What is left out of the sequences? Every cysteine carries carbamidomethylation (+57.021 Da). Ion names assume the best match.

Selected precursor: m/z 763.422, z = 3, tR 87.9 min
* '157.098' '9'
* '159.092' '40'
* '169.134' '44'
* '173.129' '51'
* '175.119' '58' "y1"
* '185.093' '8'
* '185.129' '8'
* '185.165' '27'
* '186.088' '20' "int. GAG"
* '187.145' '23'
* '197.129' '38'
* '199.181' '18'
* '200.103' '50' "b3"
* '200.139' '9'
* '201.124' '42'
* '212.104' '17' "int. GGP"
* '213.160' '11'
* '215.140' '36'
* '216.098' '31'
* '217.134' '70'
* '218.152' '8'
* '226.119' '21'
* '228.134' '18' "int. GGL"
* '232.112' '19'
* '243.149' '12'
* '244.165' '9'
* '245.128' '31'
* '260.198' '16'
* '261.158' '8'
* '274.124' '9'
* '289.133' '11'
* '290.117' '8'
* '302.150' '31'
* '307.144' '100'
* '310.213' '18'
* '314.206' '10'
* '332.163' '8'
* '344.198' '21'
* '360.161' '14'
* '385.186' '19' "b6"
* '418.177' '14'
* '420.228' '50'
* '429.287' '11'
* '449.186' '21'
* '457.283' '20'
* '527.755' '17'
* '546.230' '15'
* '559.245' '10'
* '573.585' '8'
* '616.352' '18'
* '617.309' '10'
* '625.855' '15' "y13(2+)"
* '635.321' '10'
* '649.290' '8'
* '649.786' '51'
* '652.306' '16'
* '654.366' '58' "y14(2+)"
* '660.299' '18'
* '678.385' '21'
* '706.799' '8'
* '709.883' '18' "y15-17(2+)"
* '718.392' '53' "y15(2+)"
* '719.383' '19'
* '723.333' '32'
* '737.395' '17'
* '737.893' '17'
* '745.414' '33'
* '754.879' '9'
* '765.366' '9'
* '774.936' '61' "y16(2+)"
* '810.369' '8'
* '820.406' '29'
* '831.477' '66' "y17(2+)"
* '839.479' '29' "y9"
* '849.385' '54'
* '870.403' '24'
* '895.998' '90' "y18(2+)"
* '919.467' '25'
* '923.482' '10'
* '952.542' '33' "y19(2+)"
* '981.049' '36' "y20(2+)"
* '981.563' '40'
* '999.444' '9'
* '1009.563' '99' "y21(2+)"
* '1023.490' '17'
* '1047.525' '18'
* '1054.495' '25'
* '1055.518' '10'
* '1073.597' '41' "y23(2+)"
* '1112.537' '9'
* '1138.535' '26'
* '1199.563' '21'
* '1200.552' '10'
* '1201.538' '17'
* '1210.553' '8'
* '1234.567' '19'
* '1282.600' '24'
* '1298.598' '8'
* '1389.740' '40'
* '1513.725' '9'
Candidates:
#1 AAGAGGLELLQGGPTRPPGVGSVAR | 0.99
Formula: C98H166N32O31; Intensity explained: 31%; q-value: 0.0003; Observed mass: 2287.244 Da; Residues whose order the peaks leave open: G13-R16, P17-A24

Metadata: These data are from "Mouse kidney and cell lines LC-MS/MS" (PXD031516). Origin (species): Mus musculus. Tissue lysed, protein reduced/alkylated, digested (Trypsin/Lys-C on S-traps or LysN in urea), MCX/C18 cleanup; nanoLC C18 on Q Exactive Plus (top10 DDA) or EvoSep One with Orbitrap Fusion (DIA, 16 m/z windows). Sample conditions: genotype: wild type. Cleavage enzyme: trypsin. Fragment ions were generated by HCD.